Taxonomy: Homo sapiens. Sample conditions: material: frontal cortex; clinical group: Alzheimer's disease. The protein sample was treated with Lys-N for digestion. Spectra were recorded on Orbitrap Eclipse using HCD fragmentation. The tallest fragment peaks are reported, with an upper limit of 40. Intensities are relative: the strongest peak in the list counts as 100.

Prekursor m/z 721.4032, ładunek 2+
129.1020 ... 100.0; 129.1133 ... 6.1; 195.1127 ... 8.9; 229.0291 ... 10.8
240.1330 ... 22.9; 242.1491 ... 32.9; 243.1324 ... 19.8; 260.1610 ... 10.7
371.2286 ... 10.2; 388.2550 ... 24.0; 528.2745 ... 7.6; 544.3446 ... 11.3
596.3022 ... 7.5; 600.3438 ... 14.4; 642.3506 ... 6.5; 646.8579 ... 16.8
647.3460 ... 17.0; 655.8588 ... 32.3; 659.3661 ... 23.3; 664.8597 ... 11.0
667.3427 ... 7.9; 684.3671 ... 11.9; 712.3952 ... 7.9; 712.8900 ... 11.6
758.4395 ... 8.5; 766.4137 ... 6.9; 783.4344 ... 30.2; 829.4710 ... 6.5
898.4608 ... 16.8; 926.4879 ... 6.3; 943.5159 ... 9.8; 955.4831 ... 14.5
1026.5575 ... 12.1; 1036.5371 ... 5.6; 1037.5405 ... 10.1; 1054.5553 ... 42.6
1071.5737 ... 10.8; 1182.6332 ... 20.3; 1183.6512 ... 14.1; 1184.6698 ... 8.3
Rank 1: KEIQNAVN[Deamidated]GVKQI (confidence 0.99)
Modifications: deamidation on N8
Chemical formula: C62H108N18O21
Theoretical neutral mass: 1440.7936 Da
Share of listed intensity explained: 74%
Bonds covered: 11 of 12
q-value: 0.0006
Protein: Clusterin (CLU, P10909)
Neutral mass: 1440.792 Da
Residues the ladder does not order: K1-E2
Fragment assignments: b2-H2O at 240.1330 | y2-H2O at 242.1491 | y2-NH3 at 243.1324 | y2 at 260.1610 | b3 at 371.2286 | y3 at 388.2550 | y5 at 544.3446 | b5-NH3 at 596.3022 | y6-NH3 at 642.3506 | b12-H2O(2+) at 646.8579 | b12-NH3(2+) at 647.3460 | b12(2+) at 655.8588 | y6 at 659.3661 | b6-NH3 at 667.3427 | b6 at 684.3671 | p-H2O(2+) at 712.3952 | p-NH3(2+) at 712.8900 | y7 at 758.4395 | b7-NH3 at 766.4137 | b7 at 783.4344 | y8 at 829.4710 | b8 at 898.4608 | y9-NH3 at 926.4879 | y9 at 943.5159 | b9 at 955.4831 | a10 at 1026.5575 | b10-H2O at 1036.5371 | b10-NH3 at 1037.5405 | b10 at 1054.5553 | y10 at 1071.5737 | b11 at 1182.6332 | y11 at 1184.6698